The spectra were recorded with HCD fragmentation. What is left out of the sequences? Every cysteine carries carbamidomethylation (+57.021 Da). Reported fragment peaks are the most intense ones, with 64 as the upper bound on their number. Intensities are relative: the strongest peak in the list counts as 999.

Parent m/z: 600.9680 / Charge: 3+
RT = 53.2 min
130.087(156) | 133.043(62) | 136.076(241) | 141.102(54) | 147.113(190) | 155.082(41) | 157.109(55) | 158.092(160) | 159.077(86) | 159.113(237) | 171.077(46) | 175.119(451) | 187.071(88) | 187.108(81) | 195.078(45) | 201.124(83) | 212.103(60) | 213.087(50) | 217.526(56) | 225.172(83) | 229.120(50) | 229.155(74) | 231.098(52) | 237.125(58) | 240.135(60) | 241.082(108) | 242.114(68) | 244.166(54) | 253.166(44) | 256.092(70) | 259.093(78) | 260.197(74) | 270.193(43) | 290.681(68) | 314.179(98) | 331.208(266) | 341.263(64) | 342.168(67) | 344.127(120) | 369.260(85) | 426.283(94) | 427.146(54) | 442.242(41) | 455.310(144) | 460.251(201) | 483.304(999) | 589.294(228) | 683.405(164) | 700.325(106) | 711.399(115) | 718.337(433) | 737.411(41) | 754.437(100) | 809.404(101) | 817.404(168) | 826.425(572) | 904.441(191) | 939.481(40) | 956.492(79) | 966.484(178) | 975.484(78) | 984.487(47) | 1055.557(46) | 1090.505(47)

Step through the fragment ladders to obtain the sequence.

The neutral mass is 1799.882 Da for the 3+ precursor at m/z 600.9680.

y ions read from the C-terminal end; the starting point is water plus a proton (19.018):
y1 175.119: +156.101 = R
y 331.208: +156.089 = possibly R, or G + V
y 460.251: +129.043 = E
y 589.294: +129.043 = E
y 718.337: +129.043 = E
y 817.404: +99.067 = V
y 904.441: +87.037 = S
y 975.484: +71.043 = A
y 1090.505: +115.021 = D
Interval from the last y ion to the full peptide (MH+): 710.38 = residues left unassigned

b ladder (N-terminus first), start = proton (1.007):
b2 270.193: +269.186 = possibly L/I + R
b3 369.260: +99.067 = V
b4 426.283: +57.023 = G
b5 483.304: +57.021 = G
b7 711.399: +228.095 = possibly D + L/I, or E + V, or M + P, or N + N
b8 826.425: +115.026 = D
b10 984.487: +158.062 = possibly A + S, or G + T

That gives [269.186]VGG[228.095]DASVEEE[156.089]R; these steps do not settle the rest.

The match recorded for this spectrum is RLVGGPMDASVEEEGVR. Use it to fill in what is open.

The gap of 269.186 is RL, calculated 269.185.
The gap of 228.095 is PM, calculated 228.093.
The gap of 156.089 is GV, calculated 156.090.
Whole peptide: calculated 1799.884 Da, measured 1799.882.

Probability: 0.99
Explained peaks: 175.119 [y1], 331.208 [y3], 460.251 [y4], 589.294 [y5], 718.337 [y6], 817.404 [y7], 904.441 [y8], 975.484 [y9], 1090.505 [y10], 270.193 [b2], 369.260 [b3], 426.283 [b4], 483.304 [b5], 290.681 [b6²⁺], 711.399 [b7], 826.425 [b8], 984.487 [b10], 157.109 [y1-H2O], 158.092 [y1-NH3], 314.179 [y3-NH3], 442.242 [y4-H2O], 700.325 [y6-H2O], 253.166 [b2-NH3], 809.404 [b8-NH3], 966.484 [b10-H2O], 341.263 [a3], 455.310 [a5], 683.405 [a7], 956.492 [a10], 155.082 [internal-GP], 159.077 [internal-AS], 159.113 [internal-SV-CO], 187.071 [internal-DA], 187.108 [internal-SV], 201.124 [internal-VE-CO], 212.103 [internal-GGP], 229.120 [internal-VE], 231.098 [internal-EE-CO], 241.082 [internal-EE-H2O], 259.093 [internal-EE], 344.127 [internal-PMD]